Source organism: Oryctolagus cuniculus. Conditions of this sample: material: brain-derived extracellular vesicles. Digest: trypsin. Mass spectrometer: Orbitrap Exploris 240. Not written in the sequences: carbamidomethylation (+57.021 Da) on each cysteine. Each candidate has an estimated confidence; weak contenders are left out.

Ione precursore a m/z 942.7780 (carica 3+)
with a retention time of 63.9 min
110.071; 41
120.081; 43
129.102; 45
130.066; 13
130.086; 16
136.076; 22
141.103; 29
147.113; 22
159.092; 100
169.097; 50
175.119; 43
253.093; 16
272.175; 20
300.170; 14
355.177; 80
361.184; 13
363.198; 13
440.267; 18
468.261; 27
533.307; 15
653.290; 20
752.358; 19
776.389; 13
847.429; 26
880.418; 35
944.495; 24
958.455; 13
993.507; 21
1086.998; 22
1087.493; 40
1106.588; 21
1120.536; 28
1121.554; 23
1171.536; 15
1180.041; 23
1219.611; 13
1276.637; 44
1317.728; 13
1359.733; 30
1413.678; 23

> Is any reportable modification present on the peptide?
Modifications to report: none.

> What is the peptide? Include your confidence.
- PAWLWGAEMGANEHGVCIANEAVSTR (99%)

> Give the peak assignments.
H immonium = 110.07, a2 = 141.10, W immonium = 159.09, b2 = 169.10, y1 = 175.12, internal WL-CO = 272.18, internal WL = 300.17, b3 = 355.18, y3 = 363.20, a4 = 440.27, b4 = 468.26, y5 = 533.31, y7 = 776.39, y8 = 847.43, y18 2+ = 958.46, y21 2+ = 1087.00, y21 2+ iso1 = 1087.49, y10 = 1120.54, y22-NH3 2+ = 1171.54, y22 2+ = 1180.04, y11 = 1219.61, y12 = 1276.64, y13 = 1413.68

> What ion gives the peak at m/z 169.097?
Assignment for m/z 169.097: b2, i.e. the first 2 residues (PA), charge 1+.

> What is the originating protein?
Secernin 1 (SCRN1, A0A5F9CBZ6), residues 73 to 98.

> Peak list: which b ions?
b2, b3 and b4.